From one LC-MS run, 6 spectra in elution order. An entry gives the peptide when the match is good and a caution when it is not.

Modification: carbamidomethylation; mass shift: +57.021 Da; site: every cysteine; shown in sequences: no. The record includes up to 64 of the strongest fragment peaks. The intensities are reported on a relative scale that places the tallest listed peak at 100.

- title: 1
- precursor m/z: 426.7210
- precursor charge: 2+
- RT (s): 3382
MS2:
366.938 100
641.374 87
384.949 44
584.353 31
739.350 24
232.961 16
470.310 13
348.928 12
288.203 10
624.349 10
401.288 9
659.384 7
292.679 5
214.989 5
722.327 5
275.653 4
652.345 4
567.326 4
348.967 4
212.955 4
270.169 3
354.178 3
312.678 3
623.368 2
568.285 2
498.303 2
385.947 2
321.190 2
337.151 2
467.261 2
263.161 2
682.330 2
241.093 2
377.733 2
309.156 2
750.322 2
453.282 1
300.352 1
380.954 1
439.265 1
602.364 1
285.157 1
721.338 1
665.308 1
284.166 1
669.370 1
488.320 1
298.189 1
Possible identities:
1) LGNS[Phospho]LLR [very strong, 98%]
Monoisotopic mass: 851.4266 Da
Cleavages seen: 5 of 6
Observed mass: 851.427 Da
Matched peaks: 285.157 -> b3+, 288.203 -> y2+, 292.679 -> y5-H3PO4++, 321.190 -> y6-H3PO4++, 354.178 -> b4-H3PO4+, 377.733 -> precursor-H3PO4++, 401.288 -> y3+, 467.261 -> b5-H3PO4+, 470.310 -> y4-H3PO4+, 568.285 -> y4+, 584.353 -> y5-H3PO4+, 641.374 -> y6-H3PO4+, 665.308 -> y5-NH3+, 682.330 -> y5+, 721.338 -> y6-H2O+, 722.327 -> y6-NH3+, 739.350 -> y6+

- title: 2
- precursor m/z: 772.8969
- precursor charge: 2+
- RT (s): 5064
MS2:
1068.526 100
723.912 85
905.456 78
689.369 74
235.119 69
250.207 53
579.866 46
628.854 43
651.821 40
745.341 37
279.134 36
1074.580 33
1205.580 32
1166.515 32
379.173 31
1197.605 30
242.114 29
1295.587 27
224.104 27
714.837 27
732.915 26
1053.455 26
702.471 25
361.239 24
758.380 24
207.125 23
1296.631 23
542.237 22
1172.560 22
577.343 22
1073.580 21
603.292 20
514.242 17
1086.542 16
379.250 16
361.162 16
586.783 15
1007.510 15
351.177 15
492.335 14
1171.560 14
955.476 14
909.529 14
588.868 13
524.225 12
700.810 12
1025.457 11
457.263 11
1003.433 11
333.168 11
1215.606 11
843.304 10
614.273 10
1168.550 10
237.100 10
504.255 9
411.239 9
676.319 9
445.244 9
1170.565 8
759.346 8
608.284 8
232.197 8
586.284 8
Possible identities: unidentified
Observed mass: 1543.779 Da

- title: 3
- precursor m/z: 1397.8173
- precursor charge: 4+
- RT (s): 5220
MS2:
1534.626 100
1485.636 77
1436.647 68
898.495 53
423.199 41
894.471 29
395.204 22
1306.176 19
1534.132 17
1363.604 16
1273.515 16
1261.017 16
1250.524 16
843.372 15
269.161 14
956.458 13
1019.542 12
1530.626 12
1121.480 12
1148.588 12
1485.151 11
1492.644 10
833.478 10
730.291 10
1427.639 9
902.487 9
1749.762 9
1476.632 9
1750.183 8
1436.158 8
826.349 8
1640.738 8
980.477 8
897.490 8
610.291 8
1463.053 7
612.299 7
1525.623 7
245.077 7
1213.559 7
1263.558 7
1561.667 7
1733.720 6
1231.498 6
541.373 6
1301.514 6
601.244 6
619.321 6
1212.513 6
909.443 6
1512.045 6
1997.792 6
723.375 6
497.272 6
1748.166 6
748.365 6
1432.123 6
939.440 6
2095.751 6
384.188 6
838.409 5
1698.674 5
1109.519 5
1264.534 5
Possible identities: unassigned
Observed mass: 5587.240 Da

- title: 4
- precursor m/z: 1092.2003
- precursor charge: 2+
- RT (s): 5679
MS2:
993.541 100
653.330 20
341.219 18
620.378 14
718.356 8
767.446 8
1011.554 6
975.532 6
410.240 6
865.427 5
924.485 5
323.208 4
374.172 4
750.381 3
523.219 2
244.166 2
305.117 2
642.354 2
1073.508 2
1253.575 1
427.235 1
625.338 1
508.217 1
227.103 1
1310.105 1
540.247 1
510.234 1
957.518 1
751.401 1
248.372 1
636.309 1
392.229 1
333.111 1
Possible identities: no confident match
Observed mass: 2182.386 Da

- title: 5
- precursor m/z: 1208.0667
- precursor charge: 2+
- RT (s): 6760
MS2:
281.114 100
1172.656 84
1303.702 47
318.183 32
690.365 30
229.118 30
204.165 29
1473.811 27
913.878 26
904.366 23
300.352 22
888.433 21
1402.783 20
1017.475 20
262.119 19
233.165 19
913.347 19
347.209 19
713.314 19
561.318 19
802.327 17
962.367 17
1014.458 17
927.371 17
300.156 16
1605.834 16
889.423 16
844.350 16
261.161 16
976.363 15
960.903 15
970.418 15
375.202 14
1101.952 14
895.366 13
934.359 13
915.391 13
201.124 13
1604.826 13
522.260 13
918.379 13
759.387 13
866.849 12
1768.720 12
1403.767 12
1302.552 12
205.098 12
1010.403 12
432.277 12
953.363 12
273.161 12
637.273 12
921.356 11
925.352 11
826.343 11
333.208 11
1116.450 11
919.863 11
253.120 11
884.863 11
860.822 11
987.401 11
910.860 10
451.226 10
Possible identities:
1) S[Phospho]TSDGSPVMAVMPGTTDTIQVLK [very weak, 35%]
2) STSDGS[Phospho]PVMAVMPGTTDTIQVLK [very weak, 20%]
The site of the modification is ambiguous.
Observed mass: 2414.119 Da
Matched peaks (best match): 713.314 -> b8-H3PO4+, 844.350 -> b9-H3PO4+, 915.391 -> b10-H3PO4+, 1014.458 -> b11-H3PO4+, 1172.656 -> y11+, 1303.702 -> y12+, 1402.783 -> y13+, 1473.811 -> y14+, 1604.826 -> y15+, 1605.834 -> y15+ 13C

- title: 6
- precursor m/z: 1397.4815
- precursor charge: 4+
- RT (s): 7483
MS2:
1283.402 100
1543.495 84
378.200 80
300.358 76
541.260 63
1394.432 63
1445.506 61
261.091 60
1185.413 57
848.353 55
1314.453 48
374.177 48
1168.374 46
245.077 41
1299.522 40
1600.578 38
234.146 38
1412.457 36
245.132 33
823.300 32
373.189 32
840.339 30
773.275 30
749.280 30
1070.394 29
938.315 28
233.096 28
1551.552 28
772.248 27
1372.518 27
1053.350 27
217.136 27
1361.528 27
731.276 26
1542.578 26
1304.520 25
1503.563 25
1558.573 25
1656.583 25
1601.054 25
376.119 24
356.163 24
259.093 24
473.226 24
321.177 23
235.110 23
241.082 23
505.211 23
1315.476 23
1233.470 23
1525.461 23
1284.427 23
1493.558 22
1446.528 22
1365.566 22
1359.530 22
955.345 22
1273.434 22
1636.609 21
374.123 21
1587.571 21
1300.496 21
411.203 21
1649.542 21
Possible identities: unknown
Observed mass: 5585.897 Da

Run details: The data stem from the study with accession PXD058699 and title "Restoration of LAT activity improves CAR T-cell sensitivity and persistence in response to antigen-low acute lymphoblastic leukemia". Sampled organism(s): Homo sapiens. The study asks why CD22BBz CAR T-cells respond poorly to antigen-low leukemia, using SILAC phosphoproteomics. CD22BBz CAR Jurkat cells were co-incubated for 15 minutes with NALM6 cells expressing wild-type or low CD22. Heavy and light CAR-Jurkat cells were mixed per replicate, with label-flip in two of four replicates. Enzyme: trypsin. Instrument used: Q Exactive HF-X. Fragmentation used: HCD.